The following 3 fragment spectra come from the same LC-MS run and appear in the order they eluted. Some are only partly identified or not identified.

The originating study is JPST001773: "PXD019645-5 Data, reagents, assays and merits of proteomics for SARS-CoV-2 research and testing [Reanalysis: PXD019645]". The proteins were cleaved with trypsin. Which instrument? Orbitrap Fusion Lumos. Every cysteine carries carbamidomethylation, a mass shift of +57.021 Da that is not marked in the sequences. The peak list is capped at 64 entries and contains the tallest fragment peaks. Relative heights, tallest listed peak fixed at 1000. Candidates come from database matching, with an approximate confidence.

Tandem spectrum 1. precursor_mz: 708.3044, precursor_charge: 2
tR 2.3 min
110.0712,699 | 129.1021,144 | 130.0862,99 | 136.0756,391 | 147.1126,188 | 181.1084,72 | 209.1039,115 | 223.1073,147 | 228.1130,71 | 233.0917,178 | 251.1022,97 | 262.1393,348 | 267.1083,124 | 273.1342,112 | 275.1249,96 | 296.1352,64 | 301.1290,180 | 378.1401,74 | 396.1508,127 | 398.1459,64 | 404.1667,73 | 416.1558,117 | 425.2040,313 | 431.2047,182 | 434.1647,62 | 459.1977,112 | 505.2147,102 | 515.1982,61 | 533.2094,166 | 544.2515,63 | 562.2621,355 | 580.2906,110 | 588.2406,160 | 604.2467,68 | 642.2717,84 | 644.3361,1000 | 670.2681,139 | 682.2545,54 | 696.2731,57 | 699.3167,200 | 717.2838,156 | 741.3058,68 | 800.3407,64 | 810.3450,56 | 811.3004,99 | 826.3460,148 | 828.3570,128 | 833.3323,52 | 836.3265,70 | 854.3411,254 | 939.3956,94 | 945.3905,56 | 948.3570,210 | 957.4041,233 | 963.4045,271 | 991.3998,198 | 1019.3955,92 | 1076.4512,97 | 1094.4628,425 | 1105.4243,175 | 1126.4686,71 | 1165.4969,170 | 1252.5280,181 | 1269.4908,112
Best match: unassigned

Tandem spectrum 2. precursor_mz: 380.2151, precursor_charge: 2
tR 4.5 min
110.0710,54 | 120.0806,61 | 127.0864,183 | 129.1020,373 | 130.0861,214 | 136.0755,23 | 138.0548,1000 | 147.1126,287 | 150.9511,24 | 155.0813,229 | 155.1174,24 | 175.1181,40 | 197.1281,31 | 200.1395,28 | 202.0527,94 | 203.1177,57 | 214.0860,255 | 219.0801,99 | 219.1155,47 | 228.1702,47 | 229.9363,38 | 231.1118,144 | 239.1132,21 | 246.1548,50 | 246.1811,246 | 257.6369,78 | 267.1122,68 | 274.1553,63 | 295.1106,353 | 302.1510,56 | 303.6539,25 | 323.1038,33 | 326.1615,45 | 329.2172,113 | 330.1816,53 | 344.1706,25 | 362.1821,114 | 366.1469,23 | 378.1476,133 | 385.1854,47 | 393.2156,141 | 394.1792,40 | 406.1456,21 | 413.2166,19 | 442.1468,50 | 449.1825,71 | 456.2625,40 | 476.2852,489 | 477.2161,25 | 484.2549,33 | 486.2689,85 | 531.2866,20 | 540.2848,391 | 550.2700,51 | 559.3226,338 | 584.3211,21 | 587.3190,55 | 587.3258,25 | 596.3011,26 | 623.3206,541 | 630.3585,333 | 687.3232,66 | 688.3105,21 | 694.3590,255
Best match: no peptide assigned

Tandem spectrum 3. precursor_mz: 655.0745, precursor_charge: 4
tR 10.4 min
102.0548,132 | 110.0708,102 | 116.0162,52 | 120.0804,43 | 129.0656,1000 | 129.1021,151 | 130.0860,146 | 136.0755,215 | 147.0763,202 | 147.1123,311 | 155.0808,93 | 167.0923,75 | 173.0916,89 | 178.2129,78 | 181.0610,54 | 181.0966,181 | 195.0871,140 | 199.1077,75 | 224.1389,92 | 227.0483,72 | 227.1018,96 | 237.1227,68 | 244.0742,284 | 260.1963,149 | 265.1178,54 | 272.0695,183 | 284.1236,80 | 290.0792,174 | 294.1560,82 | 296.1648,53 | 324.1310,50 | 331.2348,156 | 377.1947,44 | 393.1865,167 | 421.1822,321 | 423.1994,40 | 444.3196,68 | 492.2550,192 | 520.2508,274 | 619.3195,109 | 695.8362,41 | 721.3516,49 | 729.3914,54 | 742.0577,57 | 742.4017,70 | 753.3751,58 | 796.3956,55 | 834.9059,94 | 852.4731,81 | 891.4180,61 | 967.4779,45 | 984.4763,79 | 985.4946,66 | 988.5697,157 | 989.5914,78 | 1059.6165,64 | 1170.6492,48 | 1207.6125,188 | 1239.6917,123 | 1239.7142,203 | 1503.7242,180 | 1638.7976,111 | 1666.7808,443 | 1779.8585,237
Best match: no reliable match